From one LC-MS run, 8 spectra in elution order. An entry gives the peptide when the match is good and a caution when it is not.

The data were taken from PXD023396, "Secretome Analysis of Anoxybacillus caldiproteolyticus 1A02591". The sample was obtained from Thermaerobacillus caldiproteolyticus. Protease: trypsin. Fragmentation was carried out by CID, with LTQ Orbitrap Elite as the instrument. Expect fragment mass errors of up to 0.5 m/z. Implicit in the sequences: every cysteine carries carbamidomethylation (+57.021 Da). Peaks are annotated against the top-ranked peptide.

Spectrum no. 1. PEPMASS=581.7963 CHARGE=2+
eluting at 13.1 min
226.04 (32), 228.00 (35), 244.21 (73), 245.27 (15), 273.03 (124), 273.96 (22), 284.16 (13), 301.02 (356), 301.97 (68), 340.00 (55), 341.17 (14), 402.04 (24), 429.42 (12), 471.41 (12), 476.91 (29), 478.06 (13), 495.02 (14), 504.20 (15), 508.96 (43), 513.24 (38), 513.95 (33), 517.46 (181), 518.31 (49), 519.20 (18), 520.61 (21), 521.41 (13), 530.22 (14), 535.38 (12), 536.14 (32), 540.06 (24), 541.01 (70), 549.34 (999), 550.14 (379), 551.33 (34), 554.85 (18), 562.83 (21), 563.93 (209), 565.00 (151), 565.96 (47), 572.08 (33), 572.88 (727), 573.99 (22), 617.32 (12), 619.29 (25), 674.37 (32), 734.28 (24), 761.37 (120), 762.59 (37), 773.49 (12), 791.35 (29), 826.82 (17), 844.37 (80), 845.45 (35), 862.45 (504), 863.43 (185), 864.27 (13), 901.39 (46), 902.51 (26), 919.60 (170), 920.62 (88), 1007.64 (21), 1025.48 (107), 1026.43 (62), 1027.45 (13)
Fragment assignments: y2 at 244.21 | y7 at 674.37 | y8 at 761.37 | y9 at 862.45 | y10 at 1025.48 | b2 at 301.02 | b3 at 402.04 | b7 at 734.28 | b8 at 791.35 | y2-H2O at 226.04 | y9-H2O at 844.37 | b9-H2O at 901.39 | a2 at 273.03 | precursor-H2O²⁺ at 572.88 | y9 13C at 863.43 | y10 13C at 1026.43
Ranked matches:
1. HYTSGSTGKPK	99%

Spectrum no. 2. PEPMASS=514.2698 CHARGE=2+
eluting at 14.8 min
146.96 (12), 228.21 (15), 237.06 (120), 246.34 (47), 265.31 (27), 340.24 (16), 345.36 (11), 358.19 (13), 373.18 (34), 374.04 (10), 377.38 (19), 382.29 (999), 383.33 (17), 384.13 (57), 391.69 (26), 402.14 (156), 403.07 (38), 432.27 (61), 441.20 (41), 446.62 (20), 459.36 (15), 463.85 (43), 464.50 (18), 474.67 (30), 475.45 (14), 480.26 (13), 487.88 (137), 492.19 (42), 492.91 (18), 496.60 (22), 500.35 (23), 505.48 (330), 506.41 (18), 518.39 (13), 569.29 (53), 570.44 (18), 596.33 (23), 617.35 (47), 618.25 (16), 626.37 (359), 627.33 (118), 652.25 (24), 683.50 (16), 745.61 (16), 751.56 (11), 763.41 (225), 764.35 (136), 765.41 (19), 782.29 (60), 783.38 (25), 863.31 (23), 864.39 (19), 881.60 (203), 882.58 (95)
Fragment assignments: y2 at 246.34 | y4 at 432.27 | y5 at 569.29 | y6 at 626.37 | y7 at 763.41 | y7²⁺ at 382.29 | y8²⁺ at 463.85 | b3 at 402.14 | b5 at 596.33 | b7 at 782.29 | b7²⁺ at 391.69 | b8 at 881.60 | y7-H2O²⁺ at 373.18 | b3-H2O at 384.13 | b4-H2O at 441.20 | a2 at 237.06 | precursor-H2O²⁺ at 505.48 | b3 13C at 403.07 | y5 13C at 570.44 | y6 13C at 627.33 | b7 13C at 783.38 | b8 13C at 882.58
Ranked matches:
1. TYHGHSVVK	99%

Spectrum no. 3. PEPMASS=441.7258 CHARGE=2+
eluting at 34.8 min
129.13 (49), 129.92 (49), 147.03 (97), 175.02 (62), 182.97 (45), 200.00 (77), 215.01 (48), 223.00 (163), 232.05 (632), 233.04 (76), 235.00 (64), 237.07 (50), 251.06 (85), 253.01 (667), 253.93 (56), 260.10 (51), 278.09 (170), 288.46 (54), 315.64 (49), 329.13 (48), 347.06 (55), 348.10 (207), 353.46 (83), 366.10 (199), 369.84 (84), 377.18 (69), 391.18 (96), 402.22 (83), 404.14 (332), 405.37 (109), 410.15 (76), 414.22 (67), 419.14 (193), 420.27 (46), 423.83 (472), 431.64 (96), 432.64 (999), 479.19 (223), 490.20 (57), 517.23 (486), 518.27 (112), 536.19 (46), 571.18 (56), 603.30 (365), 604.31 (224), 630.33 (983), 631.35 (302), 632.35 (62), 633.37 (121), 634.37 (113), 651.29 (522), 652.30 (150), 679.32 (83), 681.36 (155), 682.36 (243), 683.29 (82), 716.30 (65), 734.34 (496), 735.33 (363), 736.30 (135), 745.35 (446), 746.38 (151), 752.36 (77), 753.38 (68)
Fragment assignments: y1 at 175.02 | y2 at 232.05 | y3 at 347.06 | y4 at 404.14 | y5 at 517.23 | y6 at 630.33 | y6²⁺ at 315.64 | y7 at 745.35 | b2 at 253.01 | b3 at 366.10 | b4 at 479.19 | b5 at 536.19 | b6 at 651.29 | y2-NH3 at 215.01 | y3-H2O at 329.13 | b2-H2O at 235.00 | b3-H2O at 348.10 | precursor-H2O²⁺ at 432.64 | y6 13C at 631.35 | b6 13C at 652.30 | y7 13C at 746.38
Ranked matches:
1. HDLLGN[Deamidated]GR	99%

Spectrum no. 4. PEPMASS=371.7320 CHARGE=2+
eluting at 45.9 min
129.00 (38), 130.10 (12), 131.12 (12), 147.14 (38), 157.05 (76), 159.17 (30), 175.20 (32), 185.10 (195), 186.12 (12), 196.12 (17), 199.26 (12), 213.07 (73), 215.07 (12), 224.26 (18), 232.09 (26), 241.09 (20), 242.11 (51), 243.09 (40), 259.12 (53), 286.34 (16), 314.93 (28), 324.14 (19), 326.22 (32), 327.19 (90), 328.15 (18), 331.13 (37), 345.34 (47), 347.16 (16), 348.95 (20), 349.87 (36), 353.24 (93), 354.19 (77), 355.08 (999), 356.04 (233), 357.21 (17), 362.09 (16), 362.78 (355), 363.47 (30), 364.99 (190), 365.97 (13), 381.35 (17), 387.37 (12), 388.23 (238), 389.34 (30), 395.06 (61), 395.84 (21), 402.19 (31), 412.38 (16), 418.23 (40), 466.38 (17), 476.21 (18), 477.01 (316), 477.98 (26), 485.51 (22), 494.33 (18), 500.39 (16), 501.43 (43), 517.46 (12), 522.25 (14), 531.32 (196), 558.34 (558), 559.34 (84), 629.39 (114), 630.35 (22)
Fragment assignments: y1 at 175.20 | y3 at 331.13 | y4 at 388.23 | y5 at 501.43 | y6 at 558.34 | y7 at 629.39 | b2 at 185.10 | b3 at 242.11 | b4 at 355.08 | a4 at 327.19 | precursor-H2O²⁺ at 362.78 | b4 13C at 356.04 | y4 13C at 389.34 | y6 13C at 559.34 | y7 13C at 630.35
Ranked matches:
1. IAGLGGVR	99%

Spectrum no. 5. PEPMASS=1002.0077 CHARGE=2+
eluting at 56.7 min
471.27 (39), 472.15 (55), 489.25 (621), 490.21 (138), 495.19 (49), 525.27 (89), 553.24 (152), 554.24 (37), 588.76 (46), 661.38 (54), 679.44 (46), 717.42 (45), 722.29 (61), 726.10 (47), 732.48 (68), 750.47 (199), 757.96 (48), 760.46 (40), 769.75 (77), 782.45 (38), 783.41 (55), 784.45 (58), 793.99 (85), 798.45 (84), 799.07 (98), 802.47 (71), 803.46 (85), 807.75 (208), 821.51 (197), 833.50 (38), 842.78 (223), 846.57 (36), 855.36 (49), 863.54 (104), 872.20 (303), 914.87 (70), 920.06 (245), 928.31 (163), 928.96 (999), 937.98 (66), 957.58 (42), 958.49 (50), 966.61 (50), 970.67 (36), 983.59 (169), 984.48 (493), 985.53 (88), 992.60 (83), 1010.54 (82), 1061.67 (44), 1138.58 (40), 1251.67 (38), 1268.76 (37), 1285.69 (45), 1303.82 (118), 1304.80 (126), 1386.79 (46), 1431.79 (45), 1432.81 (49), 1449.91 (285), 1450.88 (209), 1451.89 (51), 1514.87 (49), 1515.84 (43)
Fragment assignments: y6 at 717.42 | y11 at 1251.67 | y13 at 1449.91 | y14²⁺ at 793.99 | y15²⁺ at 842.78 | b5 at 553.24 | b10 at 1010.54 | b11 at 1138.58 | b12 at 1285.69 | b13 at 1386.79 | b14 at 1514.87 | b15²⁺ at 807.75 | b16²⁺ at 872.20 | b17²⁺ at 928.96 | y4-NH3 at 471.27 | y7-H2O at 846.57 | y13-H2O at 1431.79 | y13-NH3 at 1432.81 | a5 at 525.27 | b5 13C at 554.24 | y13 13C at 1450.88 | b14 13C at 1515.84
Ranked matches:
1. GFNPHPTGSDKFTKVELQ at M+1	99%

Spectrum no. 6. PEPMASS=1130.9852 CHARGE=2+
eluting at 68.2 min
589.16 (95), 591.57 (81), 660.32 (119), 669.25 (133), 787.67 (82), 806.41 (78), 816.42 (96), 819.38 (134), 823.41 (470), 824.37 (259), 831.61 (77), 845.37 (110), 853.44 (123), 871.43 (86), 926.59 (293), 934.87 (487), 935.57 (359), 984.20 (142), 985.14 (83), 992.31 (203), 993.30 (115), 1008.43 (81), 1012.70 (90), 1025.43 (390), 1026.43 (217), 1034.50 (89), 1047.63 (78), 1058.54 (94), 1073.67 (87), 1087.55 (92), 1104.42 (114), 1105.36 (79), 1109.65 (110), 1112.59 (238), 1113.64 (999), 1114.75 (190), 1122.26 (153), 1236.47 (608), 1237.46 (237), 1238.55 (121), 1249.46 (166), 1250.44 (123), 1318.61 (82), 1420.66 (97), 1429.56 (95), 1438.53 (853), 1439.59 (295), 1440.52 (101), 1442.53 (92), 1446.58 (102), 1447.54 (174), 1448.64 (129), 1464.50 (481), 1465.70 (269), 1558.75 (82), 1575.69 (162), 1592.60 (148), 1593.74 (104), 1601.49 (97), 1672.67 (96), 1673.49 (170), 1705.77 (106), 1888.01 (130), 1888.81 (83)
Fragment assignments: y5 at 589.16 | y6 at 660.32 | y7 at 823.41 | y9 at 1025.43 | y11 at 1249.46 | y13 at 1464.50 | y14 at 1592.60 | y15 at 1705.77 | y15²⁺ at 853.44 | y16²⁺ at 934.87 | y17²⁺ at 992.31 | b6 at 669.25 | b11 at 1236.47 | b13 at 1438.53 | b14 at 1601.49 | b15 at 1672.67 | y7-NH3 at 806.41 | y9-NH3 at 1008.43 | y13-H2O at 1446.58 | y13-NH3 at 1447.54 | y7 13C at 824.37 | y9 13C at 1026.43 | b11 13C at 1237.46 | y11 13C at 1250.44 | b13 13C at 1439.59 | y13-NH3 13C at 1448.64 | y14 13C at 1593.74
Ranked matches:
1. GGYDYLQSQSDSDYATNLNK with a sodium ion in place of a proton (+21.982 Da); the site is not settled	90%

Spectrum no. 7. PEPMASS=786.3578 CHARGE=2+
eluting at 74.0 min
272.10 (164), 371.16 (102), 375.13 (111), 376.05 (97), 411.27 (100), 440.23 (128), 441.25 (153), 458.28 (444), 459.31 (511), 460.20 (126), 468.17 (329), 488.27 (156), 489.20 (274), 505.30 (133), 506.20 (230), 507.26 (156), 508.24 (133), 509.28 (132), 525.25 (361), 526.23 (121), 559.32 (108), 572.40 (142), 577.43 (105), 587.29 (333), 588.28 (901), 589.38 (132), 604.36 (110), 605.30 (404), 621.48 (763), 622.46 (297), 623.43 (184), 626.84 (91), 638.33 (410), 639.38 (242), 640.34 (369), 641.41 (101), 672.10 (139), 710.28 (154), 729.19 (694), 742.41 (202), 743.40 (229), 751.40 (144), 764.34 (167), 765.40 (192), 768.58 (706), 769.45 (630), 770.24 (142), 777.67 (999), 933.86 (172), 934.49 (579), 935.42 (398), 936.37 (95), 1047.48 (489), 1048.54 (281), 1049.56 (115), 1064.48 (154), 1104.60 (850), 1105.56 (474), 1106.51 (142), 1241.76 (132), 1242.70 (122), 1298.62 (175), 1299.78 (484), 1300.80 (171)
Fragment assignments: y3 at 411.27 | y5 at 640.34 | y7 at 934.49 | y9 at 1104.60 | y10 at 1241.76 | y10²⁺ at 621.48 | y13²⁺ at 729.19 | b5 at 468.17 | b7 at 638.33 | a5 at 440.23 | y4 or b6 at 525.25 | y8 or b10 at 1047.48 | precursor-H2O²⁺ at 777.67 | y5 13C at 641.41 | y7 13C at 935.42 | y9 13C at 1105.56 | y10 13C at 1242.70
Ranked matches:
1. N[Deamidated]GSAHGIFFDNTYK	65%

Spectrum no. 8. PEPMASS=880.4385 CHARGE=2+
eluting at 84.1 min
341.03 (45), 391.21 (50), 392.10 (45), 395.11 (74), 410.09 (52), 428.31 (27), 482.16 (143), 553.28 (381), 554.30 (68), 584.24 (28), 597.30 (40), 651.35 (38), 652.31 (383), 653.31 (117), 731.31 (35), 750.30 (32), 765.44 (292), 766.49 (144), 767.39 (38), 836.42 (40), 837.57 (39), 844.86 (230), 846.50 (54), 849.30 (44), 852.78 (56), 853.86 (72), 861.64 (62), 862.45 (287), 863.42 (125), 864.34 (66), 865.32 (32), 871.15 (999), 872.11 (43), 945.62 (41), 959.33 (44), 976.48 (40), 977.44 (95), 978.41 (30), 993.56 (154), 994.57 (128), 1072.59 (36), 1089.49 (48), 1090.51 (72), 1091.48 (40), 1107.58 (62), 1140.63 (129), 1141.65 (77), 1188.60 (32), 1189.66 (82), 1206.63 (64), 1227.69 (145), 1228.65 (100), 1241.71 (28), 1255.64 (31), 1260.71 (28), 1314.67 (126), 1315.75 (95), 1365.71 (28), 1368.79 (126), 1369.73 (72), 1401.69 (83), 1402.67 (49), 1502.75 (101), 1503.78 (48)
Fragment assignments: y3 at 395.11 | y4 at 482.16 | y5 at 553.28 | y6 at 652.31 | y7 at 765.44 | y9 at 993.56 | y10 at 1140.63 | y11 at 1227.69 | y12 at 1314.67 | y13 at 1401.69 | y14 at 1502.75 | b11 at 1107.58 | b12 at 1206.63 | b4-NH3 at 341.03 | b5-NH3 at 428.31 | b10-NH3 at 977.44 | b11-H2O at 1089.49 | b11-NH3 at 1090.51 | b12-H2O at 1188.60 | b12-NH3 at 1189.66 | b13-NH3 at 1260.71 | precursor-H2O²⁺ at 871.15 | y5 13C at 554.30 | y6 13C at 653.31 | y7 13C at 766.49 | b10-NH3 13C at 978.41 | b11-NH3 13C at 1091.48 | y10 13C at 1141.65 | y11 13C at 1228.65 | y12 13C at 1315.75 | y13 13C at 1402.67 | y14 13C at 1503.78
Ranked matches:
1. QGATSSSFDIIVASGYR at M+1	99%